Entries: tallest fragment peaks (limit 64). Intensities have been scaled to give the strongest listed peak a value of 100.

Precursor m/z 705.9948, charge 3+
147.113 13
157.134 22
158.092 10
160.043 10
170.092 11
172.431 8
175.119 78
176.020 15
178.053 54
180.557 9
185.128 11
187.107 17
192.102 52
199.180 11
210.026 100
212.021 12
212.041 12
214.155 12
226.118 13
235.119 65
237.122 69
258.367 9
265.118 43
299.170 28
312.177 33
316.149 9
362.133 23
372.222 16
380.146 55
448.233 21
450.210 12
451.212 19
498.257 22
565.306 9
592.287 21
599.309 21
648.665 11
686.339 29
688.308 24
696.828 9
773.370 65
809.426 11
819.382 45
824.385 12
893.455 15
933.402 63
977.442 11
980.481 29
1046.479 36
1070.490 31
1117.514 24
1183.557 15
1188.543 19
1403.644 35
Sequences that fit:
  YTDVPHSQAALC[Carbamidomethyl]SSTWHR | 99%
Chemical formula: C91H134N28O29S
Precursor error: +1.6 ppm
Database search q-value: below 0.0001
From protein: Prp8 protein homologue, putative (LtaPh_3539600, A0A640KTJ2)
Protein positions: 384-401
Protein's organism: Leishmania tarentolae
Fragment assignments: int(AL-CO) = 157.134 | y1-NH3+ = 158.092 | y1+ = 175.119 | int(AL) = 185.128 | int(PH) = 235.119 | a2+ = 237.122 | b2+ = 265.118 | y2+ = 312.177 | int(TDV) = 316.149 | b3-H2O+ = 362.133 | b3+ = 380.146 | int(PHSQ) = 450.210 | y3+ = 498.257 | b11++ = 592.287 | y4+ = 599.309 | y5+ = 686.339 | y6+ = 773.370 | y14++ = 819.382 | y7+ = 933.402 | y8+ = 1046.479 | b10+ = 1070.490 | y9+ = 1117.514 | b11+ = 1183.557 | y10+ = 1188.543 | y12+ = 1403.644

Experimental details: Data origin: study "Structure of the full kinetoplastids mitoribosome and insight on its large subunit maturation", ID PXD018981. Organisms in this study: Leishmania tarentolae and Trypanosoma cruzi cruzi. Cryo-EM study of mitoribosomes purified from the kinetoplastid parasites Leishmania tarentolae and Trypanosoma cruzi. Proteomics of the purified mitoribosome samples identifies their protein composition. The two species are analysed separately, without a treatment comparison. Protease: trypsin. The peptide ions were fragmented by HCD; the mass spectrometer was Q Exactive.